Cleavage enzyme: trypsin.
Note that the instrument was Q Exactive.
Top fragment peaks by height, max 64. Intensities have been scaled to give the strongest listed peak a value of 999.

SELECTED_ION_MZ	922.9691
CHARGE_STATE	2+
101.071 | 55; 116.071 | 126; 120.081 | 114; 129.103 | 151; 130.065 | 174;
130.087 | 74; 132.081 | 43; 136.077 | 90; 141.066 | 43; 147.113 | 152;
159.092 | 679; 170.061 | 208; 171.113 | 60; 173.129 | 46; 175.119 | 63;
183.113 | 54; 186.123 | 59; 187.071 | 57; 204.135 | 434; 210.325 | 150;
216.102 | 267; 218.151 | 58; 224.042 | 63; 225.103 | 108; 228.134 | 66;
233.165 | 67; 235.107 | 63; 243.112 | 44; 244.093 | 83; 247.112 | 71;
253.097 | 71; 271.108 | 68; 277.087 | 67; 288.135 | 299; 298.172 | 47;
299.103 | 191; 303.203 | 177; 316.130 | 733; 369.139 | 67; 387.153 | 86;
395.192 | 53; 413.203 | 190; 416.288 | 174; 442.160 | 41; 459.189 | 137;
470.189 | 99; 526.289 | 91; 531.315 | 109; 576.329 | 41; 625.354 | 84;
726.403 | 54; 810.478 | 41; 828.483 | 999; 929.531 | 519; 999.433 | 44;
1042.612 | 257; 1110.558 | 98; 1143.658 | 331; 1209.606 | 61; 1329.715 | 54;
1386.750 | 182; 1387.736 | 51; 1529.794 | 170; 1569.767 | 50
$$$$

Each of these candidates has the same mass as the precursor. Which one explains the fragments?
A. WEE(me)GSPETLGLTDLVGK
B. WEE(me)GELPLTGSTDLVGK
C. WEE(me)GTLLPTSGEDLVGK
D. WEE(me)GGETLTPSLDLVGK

Option D. The b and y ion matches total 10 for A, 10 for B, 10 for C and 13 for D.

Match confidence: strong
Ion assignments: y8 (828.483), b2 (316.130), imm. W (159.092), y9 (929.531), y2 (204.135), y11 (1143.658), a2 (288.135), y10 (1042.612), PSLD internal (413.203), y14 (1386.750), y3 (303.203), y4 (416.288), y15 (1529.794), y1 (147.113), y1-H2O (129.103), b3 (459.189), y5 (531.315), PSLDL internal (526.289), EE(me)GG internal (387.153), PSLDLV internal (625.354), GGE internal (244.093), y1-NH3 (130.087), y2-H2O (186.123), GE internal (187.071), b9-H2O (999.433), y8-H2O (810.478)